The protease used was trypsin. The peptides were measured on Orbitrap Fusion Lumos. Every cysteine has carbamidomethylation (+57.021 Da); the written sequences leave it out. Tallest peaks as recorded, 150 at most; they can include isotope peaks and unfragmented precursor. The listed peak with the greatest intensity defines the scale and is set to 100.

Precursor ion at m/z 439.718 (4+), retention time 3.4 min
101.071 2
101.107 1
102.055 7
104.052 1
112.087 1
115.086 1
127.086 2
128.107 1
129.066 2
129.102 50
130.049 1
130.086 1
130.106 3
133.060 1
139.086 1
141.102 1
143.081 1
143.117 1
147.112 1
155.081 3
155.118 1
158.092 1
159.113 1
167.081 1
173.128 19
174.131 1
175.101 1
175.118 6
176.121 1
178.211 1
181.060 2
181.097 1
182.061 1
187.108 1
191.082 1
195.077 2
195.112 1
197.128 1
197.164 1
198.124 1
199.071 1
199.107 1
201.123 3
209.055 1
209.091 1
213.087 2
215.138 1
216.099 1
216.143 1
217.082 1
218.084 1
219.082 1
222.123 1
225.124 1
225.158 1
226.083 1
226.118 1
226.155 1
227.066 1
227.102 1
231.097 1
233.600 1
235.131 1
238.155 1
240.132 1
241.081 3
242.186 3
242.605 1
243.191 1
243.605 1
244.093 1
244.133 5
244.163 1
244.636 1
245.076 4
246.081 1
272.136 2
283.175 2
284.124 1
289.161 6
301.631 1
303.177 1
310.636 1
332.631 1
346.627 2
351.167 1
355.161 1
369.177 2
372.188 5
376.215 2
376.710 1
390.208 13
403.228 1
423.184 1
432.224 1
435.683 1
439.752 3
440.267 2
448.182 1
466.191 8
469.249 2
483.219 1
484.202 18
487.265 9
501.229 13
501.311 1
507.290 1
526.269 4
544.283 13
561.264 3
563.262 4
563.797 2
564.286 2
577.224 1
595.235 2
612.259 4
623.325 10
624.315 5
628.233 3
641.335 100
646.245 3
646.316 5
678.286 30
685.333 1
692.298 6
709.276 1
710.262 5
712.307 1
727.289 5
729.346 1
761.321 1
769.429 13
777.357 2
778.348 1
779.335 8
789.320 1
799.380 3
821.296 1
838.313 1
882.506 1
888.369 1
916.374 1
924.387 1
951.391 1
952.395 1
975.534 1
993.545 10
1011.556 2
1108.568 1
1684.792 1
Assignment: EEKDQDELKPGPTNR - near certain
Mods: none
Monoisotopic mass: 1754.8435 Da
Bonds covered: 11 of 14
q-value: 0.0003
Order taken from the database: E1-K3, D4-Q5
Labelled peaks: 101.071 is imm Q, 101.107 is imm K, 102.055 is a1, 112.087 is imm R-NH3, 127.086 is int PG-CO, 155.081 is int PG, 158.092 is y1-NH3, 175.118 is y1, 176.121 is y1 iso1, 181.097 is int PT-H2O, 199.107 is int PT, 216.099 is int TN, 217.082 is int DE-CO, 218.084 is int DE-CO iso1, 226.155 is int KP, 227.066 is int DE-H2O, 231.097 is a2, 235.131 is y4-H2O++, 241.081 is b2-H2O, 242.186 is int LK, 242.605 is b4-H2O++, 243.191 is int LK iso1, 244.093 is int DQ, 244.133 is y4++, 244.636 is y4++ iso1, 245.076 is int DE, 246.081 is int DE iso1, 272.136 is y2-NH3, 283.175 is int KPG, 289.161 is y2, 369.177 is b3-H2O, 372.188 is int KDQ, 376.215 is y7-H2O++, 390.208 is y3, 469.249 is y4-H2O, 484.202 is b4-H2O, 487.265 is y4, 501.229 is int EKDQ, 526.269 is y5-H2O, 544.283 is y5, 563.797 is y10++, 612.259 is b5-H2O, 623.325 is y6-H2O, 641.335 is y6, 685.333 is y12++, 727.289 is b6-H2O, 769.429 is y7, 882.506 is y8, 993.545 is y9-H2O, 1011.556 is y9, 1108.568 is y10-H2O